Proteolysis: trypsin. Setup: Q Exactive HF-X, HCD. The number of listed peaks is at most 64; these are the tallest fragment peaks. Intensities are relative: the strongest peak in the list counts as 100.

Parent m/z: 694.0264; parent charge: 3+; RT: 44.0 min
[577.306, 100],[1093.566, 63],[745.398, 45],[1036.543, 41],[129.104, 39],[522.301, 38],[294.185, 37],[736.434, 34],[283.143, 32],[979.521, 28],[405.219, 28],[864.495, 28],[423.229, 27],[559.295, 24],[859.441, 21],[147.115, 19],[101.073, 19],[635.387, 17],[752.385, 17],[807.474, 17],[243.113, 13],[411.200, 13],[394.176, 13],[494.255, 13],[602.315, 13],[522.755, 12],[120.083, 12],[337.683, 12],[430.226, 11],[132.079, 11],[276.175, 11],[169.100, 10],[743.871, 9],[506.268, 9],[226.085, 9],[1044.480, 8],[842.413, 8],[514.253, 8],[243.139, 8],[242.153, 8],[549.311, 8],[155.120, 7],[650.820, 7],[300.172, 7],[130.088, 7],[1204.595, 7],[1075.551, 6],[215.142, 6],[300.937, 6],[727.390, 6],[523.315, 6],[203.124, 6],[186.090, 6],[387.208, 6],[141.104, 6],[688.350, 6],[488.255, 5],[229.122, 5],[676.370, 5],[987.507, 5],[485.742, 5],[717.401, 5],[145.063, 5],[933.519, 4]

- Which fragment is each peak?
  {"imm. Q": 101.073, "imm. F": 120.083, "y1-H2O": 129.104, "y1-NH3": 130.088, "internal AP-CO": 141.104, "y1": 147.115, "internal AP": 169.100, "internal AN": 186.090, "internal TI": 215.142, "internal VE": 229.122, "internal NQ": 243.113, "b2": 276.175, "internal PAN": 283.143, "y2": 294.185, "b6^2": 337.683, "b3-H2O": 387.208, "b3": 405.219, "y3": 423.229, "b8^2": 430.226, "b9-NH3^2": 485.742, "b4-H2O": 488.255, "b9^2": 494.255, "b4": 506.268, "b10-NH3^2": 514.253, "y4": 522.301, "a5": 549.311, "b5-H2O": 559.295, "b5": 577.306, "y12-H2O^2": 602.315, "y5": 635.387, "precursor-NH3^3": 688.350, "a7": 717.401, "b7-H2O": 727.390, "y6": 736.434, "y15-NH3^2": 743.871, "b7": 745.398, "y15^2": 752.385, "y7": 807.474, "b8-NH3": 842.413, "b8": 859.441, "y8": 864.495, "y9": 979.521, "b9": 987.507, "y10": 1036.543, "y11-H2O": 1075.551, "y11": 1093.566, "y12-NH3": 1204.595}

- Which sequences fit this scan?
  KFETAPANQGGN[+0.9840]GATIVEFK [99%]

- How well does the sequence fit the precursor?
  We calculate m/z 694.0164, so the error is +14.5 ppm.

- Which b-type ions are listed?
  b2, b3, b4, b5, b6, b7, b8 and b9.

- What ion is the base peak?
  m/z 577.306 is identified as b5, representing the first 5 residues (KFETA), charge 1+.